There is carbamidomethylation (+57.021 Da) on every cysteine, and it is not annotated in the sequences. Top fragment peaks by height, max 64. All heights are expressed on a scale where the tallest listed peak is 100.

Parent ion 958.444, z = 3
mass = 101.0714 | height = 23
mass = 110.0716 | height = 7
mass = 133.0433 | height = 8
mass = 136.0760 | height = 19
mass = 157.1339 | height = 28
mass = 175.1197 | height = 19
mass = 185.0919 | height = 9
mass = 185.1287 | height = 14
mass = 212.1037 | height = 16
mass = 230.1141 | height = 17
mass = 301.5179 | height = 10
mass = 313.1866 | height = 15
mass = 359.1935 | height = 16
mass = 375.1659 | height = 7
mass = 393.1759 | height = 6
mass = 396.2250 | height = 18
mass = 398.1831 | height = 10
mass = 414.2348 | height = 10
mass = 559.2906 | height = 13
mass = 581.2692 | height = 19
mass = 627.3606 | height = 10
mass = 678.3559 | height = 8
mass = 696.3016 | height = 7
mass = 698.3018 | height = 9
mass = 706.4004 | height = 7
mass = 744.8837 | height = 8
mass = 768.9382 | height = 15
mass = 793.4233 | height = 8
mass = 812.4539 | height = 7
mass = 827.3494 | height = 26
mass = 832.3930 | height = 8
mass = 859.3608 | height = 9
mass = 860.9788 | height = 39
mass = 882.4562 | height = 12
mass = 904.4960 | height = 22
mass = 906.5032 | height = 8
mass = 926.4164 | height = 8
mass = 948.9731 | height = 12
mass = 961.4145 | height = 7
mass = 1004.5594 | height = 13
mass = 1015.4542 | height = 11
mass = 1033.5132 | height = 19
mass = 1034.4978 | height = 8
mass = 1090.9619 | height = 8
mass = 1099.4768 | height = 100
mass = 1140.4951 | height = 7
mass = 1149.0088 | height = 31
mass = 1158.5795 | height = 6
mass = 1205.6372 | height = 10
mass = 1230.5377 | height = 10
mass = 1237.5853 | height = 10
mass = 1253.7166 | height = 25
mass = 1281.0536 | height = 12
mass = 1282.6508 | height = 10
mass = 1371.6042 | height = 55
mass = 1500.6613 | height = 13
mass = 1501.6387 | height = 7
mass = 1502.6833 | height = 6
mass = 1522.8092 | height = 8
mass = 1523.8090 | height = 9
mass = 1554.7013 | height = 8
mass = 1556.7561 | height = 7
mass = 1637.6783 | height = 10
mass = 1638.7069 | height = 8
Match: AIQTYVPWNYHEPQMGVYDFSGDR
Assignment confidence: 90%
Alternatives: none found
PTMs: none
Explained intensity: 60%
Bonds covered: 13 of 23
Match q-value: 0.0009
Cleavage: one end was not made by the enzyme
Peak assignments:
  101.0714 imm. Q
  110.0716 imm. H
  136.0760 imm. Y
  157.1339 a2
  175.1197 y1
  185.1287 b2
  212.1037 QT-H2O internal
  230.1141 QT internal
  313.1866 b3
  375.1659 QTY-H2O internal
  393.1759 QTY internal
  396.2250 b4-H2O
  398.1831 PWN internal
  414.2348 b4
  559.2906 b5-H2O
  581.2692 y5
  696.3016 y6
  698.3018 PWNYH internal
  827.3494 PWNYHE internal
  859.3608 y7
  1015.4542 y9
  1090.9619 y18-NH3^2
  1099.4768 y18^2
  1140.4951 y19-NH3^2
  1149.0088 y19^2
  1230.5377 y20^2
  1281.0536 y21^2
  1371.6042 y12
  1500.6613 y13
  1502.6833 b12
  1637.6783 y14

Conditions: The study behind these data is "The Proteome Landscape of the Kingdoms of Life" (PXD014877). The sample: organism: Gallus gallus; fraction: high-pH fraction 7. Digestion: trypsin. Peptides were fragmented with HCD and the spectra were recorded on Q Exactive.